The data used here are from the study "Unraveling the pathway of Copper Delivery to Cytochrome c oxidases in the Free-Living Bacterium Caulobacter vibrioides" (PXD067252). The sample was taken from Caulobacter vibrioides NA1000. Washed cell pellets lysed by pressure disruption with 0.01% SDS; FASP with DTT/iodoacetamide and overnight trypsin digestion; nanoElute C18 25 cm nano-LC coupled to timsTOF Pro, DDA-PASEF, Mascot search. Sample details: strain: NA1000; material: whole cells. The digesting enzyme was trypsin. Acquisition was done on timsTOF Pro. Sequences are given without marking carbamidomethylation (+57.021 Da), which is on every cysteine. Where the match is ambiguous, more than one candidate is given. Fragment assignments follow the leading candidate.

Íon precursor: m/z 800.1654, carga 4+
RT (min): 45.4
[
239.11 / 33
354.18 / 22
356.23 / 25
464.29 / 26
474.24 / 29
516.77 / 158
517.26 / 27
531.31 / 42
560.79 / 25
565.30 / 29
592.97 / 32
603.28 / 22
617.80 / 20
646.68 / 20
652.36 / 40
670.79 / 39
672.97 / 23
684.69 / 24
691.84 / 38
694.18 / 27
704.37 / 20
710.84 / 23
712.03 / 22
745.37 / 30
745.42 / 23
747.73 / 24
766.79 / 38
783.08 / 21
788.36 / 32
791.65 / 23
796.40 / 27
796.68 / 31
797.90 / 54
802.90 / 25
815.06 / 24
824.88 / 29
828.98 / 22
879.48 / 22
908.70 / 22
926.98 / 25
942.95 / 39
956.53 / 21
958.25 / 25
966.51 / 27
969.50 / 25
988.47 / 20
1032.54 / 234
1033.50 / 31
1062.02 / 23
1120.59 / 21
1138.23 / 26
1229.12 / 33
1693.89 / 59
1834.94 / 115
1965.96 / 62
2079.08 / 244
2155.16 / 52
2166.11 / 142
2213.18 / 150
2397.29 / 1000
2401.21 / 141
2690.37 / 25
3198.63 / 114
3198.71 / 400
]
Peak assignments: 239.11 b2, 516.77 y10++, 531.31 y5, 565.30 b15+++, 691.84 b12++, 797.90 b14++, 1032.54 y10, 1693.89 b15, 1834.94 b17-NH3, 1965.96 b18, 2079.08 b19, 2166.11 b20
Hits:
  THAAYWRPDNAVLVVTGNLSPEAGFALAEK, probability 90%
Elemental formula: C145H221N39O43
Mass error: +0.6 ppm
Explained intensity: 28%
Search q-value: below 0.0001
Source protein: Peptidase, M16 family (CCNA_03699, A0A0H3CC94)
Organism: Caulobacter vibrioides
Precursor neutral mass: 3196.632 Da